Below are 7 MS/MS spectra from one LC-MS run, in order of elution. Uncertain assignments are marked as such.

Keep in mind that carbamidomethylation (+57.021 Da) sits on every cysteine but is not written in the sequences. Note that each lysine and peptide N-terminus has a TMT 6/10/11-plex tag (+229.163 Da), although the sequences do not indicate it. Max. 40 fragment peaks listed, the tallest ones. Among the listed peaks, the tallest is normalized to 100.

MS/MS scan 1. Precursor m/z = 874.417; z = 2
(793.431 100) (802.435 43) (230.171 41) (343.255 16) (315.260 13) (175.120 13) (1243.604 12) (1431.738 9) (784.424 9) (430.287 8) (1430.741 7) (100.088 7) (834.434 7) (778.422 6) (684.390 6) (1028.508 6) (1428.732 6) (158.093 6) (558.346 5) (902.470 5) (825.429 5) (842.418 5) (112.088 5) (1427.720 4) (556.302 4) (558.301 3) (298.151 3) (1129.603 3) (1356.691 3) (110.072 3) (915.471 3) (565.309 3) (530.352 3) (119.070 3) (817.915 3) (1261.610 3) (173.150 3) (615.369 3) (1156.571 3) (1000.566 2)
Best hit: LSQGS[Phospho]GSSITAAGM[Oxidation]R
Probability correct: 55%
Close rivals: LSQGSGS[Phospho]SITAAGM[Oxidation]R [20%]; LSQGSGSS[Phospho]ITAAGM[Oxidation]R [15%]; LSQGSGSSIT[Phospho]AAGM[Oxidation]R [5%]
Too few site-determining ions to place the modification firmly.
Assigned peaks under the best match:
(793.431 100)(unassigned) (802.435 43)(unassigned) (230.171 41)(cleaved tag) (343.255 16)(b1) (315.260 13)(a1) (175.120 13)(y1) (1243.604 12)(unassigned) (1431.738 9)(unassigned) (784.424 9)(unassigned) (430.287 8)(b2) (1430.741 7)(unassigned) (100.088 7)(unassigned) (834.434 7)(unassigned) (778.422 6)(unassigned) (684.390 6)(b5-H3PO4) (1028.508 6)(unassigned) (1428.732 6)(unassigned) (158.093 6)(y1-NH3) (558.346 5)(b3) (902.470 5)(y10-CH4SO) (825.429 5)(precursor-H3PO4++) (842.418 5)(precursor-CH4SO++) (112.088 5)(imm(R-NH3)) (1427.720 4)(unassigned) (556.302 4)(unassigned) (558.301 3)(y6-CH4SO) (298.151 3)(unassigned) (1129.603 3)(b10-H3PO4) (1356.691 3)(unassigned) (110.072 3)(unassigned) (915.471 3)(b8-H3PO4) (565.309 3)(unassigned) (530.352 3)(a3) (119.070 3)(unassigned) (817.915 3)(unassigned) (1261.610 3)(unassigned) (173.150 3)(unassigned) (615.369 3)(b4) (1156.571 3)(unassigned) (1000.566 2)(unassigned)

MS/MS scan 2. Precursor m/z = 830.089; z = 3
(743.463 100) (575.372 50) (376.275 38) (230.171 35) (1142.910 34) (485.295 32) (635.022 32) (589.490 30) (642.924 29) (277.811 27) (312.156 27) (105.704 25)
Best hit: TPGPPSSQGS[Phospho]PVDTQPAAQK
Probability correct: 35%
Close rivals: TPGPPS[Phospho]SQGSPVDTQPAAQK [10%]; TPGPPSS[Phospho]QGSPVDTQPAAQK [10%]
Too few site-determining ions to place the modification firmly.
Assigned peaks under the best match:
(743.463 100)(y5) (575.372 50)(y3) (376.275 38)(y1) (230.171 35)(cleaved tag) (1142.910 34)(unassigned) (485.295 32)(b3) (635.022 32)(unassigned) (589.490 30)(unassigned) (642.924 29)(unassigned) (277.811 27)(unassigned) (312.156 27)(int. PVD) (105.704 25)(unassigned)

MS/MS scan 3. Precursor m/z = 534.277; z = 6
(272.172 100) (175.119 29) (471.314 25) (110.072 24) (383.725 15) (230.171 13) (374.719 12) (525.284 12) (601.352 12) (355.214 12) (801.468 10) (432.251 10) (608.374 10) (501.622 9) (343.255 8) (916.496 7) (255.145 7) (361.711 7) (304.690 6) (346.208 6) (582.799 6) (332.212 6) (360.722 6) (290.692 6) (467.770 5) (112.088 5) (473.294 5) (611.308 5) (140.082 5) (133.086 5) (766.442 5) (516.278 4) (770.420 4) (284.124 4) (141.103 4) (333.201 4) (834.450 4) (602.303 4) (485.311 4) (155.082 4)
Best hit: LQHTGPADDGATRS[Phospho]PSIDSIQKDPR
Probability correct: 55%
Close rivals: LQHTGPADDGATRSPSIDS[Phospho]IQKDPR [15%]; LQHTGPADDGATRSPS[Phospho]IDSIQKDPR [15%]; LQHTGPADDGAT[Phospho]RSPSIDSIQKDPR [10%]
Too few site-determining ions to place the modification firmly.
Assigned peaks under the best match:
(272.172 100)(y2) (175.119 29)(y1) (471.314 25)(b2) (110.072 24)(imm(H)) (383.725 15)(b5++) (230.171 13)(cleaved tag) (374.719 12)(b5-H2O++) (525.284 12)(b8++) (601.352 12)(int. QKD) (355.214 12)(b4++) (801.468 10)(unassigned) (432.251 10)(b6++) (608.374 10)(b3) (501.622 9)(unassigned) (343.255 8)(b1) (916.496 7)(unassigned) (255.145 7)(y2-NH3) (361.711 7)(unassigned) (304.690 6)(b3++) (346.208 6)(b4-H2O++) (582.799 6)(b9++) (332.212 6)(unassigned) (360.722 6)(unassigned) (290.692 6)(unassigned) (467.770 5)(b7++) (112.088 5)(imm(R-NH3)) (473.294 5)(int. KD) (611.308 5)(b10++) (140.082 5)(unassigned) (133.086 5)(unassigned) (766.442 5)(b5) (516.278 4)(b8-H2O++) (770.420 4)(unassigned) (284.124 4)(int. PAD) (141.103 4)(unassigned) (333.201 4)(unassigned) (834.450 4)(unassigned) (602.303 4)(b10-H2O++) (485.311 4)(unassigned) (155.082 4)(int. GP)

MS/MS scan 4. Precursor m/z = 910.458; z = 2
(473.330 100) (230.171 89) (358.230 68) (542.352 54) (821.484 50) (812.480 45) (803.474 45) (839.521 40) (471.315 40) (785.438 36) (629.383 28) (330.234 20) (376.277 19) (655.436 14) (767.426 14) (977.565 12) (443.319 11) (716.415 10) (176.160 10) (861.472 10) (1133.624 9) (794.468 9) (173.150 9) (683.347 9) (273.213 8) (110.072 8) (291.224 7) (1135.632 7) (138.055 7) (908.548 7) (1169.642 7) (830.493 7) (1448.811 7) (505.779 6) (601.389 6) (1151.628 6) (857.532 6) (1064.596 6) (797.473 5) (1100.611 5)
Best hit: QIASSS[Phospho]PSLS[Phospho]PK
Probability correct: 95%
Close rivals: none
Calculated monoisotopic mass: 1818.8935 Da; Bond coverage: 7 of 11; Order taken from the database: S6-S10
Assigned peaks:
(473.330 100)(y2) (230.171 89)(cleaved tag) (358.230 68)(b1) (542.352 54)(b3) (821.484 50)(unassigned) (812.480 45)(unassigned) (803.474 45)(unassigned) (839.521 40)(y6-H3PO4) (471.315 40)(b2) (785.438 36)(b6-H3PO4) (629.383 28)(b4) (330.234 20)(a1) (376.277 19)(y1) (655.436 14)(y4-H3PO4) (767.426 14)(unassigned) (977.565 12)(unassigned) (443.319 11)(a2) (716.415 10)(b5) (176.160 10)(unassigned) (861.472 10)(precursor-H3PO4++) (1133.624 9)(unassigned) (794.468 9)(unassigned) (173.150 9)(unassigned) (683.347 9)(unassigned) (273.213 8)(unassigned) (110.072 8)(unassigned) (291.224 7)(unassigned) (1135.632 7)(unassigned) (138.055 7)(unassigned) (908.548 7)(unassigned) (1169.642 7)(unassigned) (830.493 7)(unassigned) (1448.811 7)(unassigned) (505.779 6)(unassigned) (601.389 6)(a4) (1151.628 6)(unassigned) (857.532 6)(unassigned) (1064.596 6)(unassigned) (797.473 5)(unassigned) (1100.611 5)(unassigned)

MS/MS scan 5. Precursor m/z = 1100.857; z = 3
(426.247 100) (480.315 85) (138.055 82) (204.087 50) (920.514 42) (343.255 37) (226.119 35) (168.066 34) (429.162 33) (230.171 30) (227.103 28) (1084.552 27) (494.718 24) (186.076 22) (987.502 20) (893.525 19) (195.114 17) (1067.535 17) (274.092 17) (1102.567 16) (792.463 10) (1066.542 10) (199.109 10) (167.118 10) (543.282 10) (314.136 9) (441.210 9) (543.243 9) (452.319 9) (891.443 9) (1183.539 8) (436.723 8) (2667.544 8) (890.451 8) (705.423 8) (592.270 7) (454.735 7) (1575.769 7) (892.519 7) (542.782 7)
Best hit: IHPQSQPQEDTSPESDIPPPPNSS[Phospho]PPGR
Probability correct: 80%
Close rivals: IHPQSQPQEDTSPESDIPPPPNS[Phospho]SPPGR [10%]
Too few site-determining ions to place the modification firmly.
Assigned peaks under the best match:
(426.247 100)(y4) (480.315 85)(b2) (138.055 82)(unassigned) (204.087 50)(unassigned) (920.514 42)(b6) (343.255 37)(b1) (226.119 35)(int. PQ) (168.066 34)(unassigned) (429.162 33)(int. PESD) (230.171 30)(cleaved tag) (227.103 28)(int. PE) (1084.552 27)(y11-H3PO4) (494.718 24)(y9++) (186.076 22)(unassigned) (987.502 20)(y10-H3PO4) (893.525 19)(unassigned) (195.114 17)(int. PP) (1067.535 17)(unassigned) (274.092 17)(unassigned) (1102.567 16)(unassigned) (792.463 10)(b5) (1066.542 10)(unassigned) (199.109 10)(int. PE-CO) (167.118 10)(int. PP-CO) (543.282 10)(unassigned) (314.136 9)(int. SPE) (441.210 9)(int. PQSQ) (543.243 9)(y10++) (452.319 9)(a2) (891.443 9)(unassigned) (1183.539 8)(unassigned) (436.723 8)(unassigned) (2667.544 8)(unassigned) (890.451 8)(y9-H3PO4) (705.423 8)(b4) (592.270 7)(unassigned) (454.735 7)(unassigned) (1575.769 7)(unassigned) (892.519 7)(a6) (542.782 7)(y11-H3PO4++)

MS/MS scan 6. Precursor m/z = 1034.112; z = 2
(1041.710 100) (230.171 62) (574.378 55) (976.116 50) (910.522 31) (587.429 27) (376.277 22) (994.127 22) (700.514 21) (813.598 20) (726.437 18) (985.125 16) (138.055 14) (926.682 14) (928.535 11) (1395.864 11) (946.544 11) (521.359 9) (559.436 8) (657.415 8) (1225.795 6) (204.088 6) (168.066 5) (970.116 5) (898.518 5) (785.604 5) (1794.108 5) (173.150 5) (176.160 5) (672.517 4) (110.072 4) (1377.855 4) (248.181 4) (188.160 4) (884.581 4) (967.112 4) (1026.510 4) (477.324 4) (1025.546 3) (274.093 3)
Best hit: KLLLDPSST[Phospho]PTK
Probability correct: 90%
Close rivals: KLLLDPSS[Phospho]TPTK [5%]
Too few site-determining ions to place the modification firmly.
Calculated monoisotopic mass: 2066.1997 Da; Bond coverage: 9 of 11; Order taken from the database: P6-S7, S8-T9
Assigned peaks under the best match:
(1041.710 100)(b5) (230.171 62)(cleaved tag) (574.378 55)(y3) (976.116 50)(unassigned) (910.522 31)(unassigned) (587.429 27)(b1) (376.277 22)(y1) (994.127 22)(unassigned) (700.514 21)(b2) (813.598 20)(b3) (726.437 18)(unassigned) (985.125 16)(precursor-H3PO4++) (138.055 14)(unassigned) (926.682 14)(b4) (928.535 11)(y7-H3PO4) (1395.864 11)(b9-H3PO4) (946.544 11)(unassigned) (521.359 9)(unassigned) (559.436 8)(a1) (657.415 8)(y4-H3PO4) (1225.795 6)(b7) (204.088 6)(unassigned) (168.066 5)(unassigned) (970.116 5)(unassigned) (898.518 5)(unassigned) (785.604 5)(a3) (1794.108 5)(unassigned) (173.150 5)(unassigned) (176.160 5)(unassigned) (672.517 4)(a2) (110.072 4)(unassigned) (1377.855 4)(unassigned) (248.181 4)(unassigned) (188.160 4)(unassigned) (884.581 4)(unassigned) (967.112 4)(unassigned) (1026.510 4)(y7) (477.324 4)(y2) (1025.546 3)(unassigned) (274.093 3)(unassigned)

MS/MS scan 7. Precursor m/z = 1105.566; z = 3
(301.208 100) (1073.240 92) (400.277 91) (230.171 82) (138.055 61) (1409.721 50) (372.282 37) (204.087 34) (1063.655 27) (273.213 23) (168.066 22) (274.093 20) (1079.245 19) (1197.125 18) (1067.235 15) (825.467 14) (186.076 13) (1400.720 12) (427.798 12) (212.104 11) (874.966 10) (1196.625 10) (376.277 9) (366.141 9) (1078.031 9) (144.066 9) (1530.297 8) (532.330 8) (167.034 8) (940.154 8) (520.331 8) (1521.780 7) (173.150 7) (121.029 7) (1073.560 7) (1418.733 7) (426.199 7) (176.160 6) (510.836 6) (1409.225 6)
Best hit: AVPNVDAGSIISDTERS[Phospho]DDGKESGK
Probability correct: 40%
Close rivals: AVPNVDAGSIISDT[Phospho]ERSDDGKESGK [30%]; AVPNVDAGS[Phospho]IISDTERSDDGKESGK [15%]
Too few site-determining ions to place the modification firmly.
Assigned peaks under the best match:
(301.208 100)(b1) (1073.240 92)(unassigned) (400.277 91)(b2) (230.171 82)(cleaved tag) (138.055 61)(unassigned) (1409.721 50)(unassigned) (372.282 37)(a2) (204.087 34)(unassigned) (1063.655 27)(y6) (273.213 23)(a1) (168.066 22)(unassigned) (274.093 20)(unassigned) (1079.245 19)(unassigned) (1197.125 18)(y19-H3PO4++ isotope) (1067.235 15)(unassigned) (825.467 14)(b6) (186.076 13)(unassigned) (1400.720 12)(unassigned) (427.798 12)(unassigned) (212.104 11)(unassigned) (874.966 10)(y12-H3PO4++) (1196.625 10)(y19-H3PO4++) (376.277 9)(y1) (366.141 9)(unassigned) (1078.031 9)(unassigned) (144.066 9)(unassigned) (1530.297 8)(unassigned) (532.330 8)(y6++) (167.034 8)(unassigned) (940.154 8)(unassigned) (520.331 8)(y3) (1521.780 7)(unassigned) (173.150 7)(unassigned) (121.029 7)(unassigned) (1073.560 7)(unassigned) (1418.733 7)(unassigned) (426.199 7)(int. PNVD) (176.160 6)(unassigned) (510.836 6)(unassigned) (1409.225 6)(y23-H3PO4++)

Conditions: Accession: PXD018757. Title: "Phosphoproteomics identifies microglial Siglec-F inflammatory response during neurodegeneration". Origin (species): Mus musculus. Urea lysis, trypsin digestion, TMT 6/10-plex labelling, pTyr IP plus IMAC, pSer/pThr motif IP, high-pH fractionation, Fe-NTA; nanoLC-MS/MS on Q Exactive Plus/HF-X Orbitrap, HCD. The sample: method: TMT labelled, phosphopeptide enrichment, LC-MS/MS. The protease used was trypsin. Fragmentation was carried out by HCD.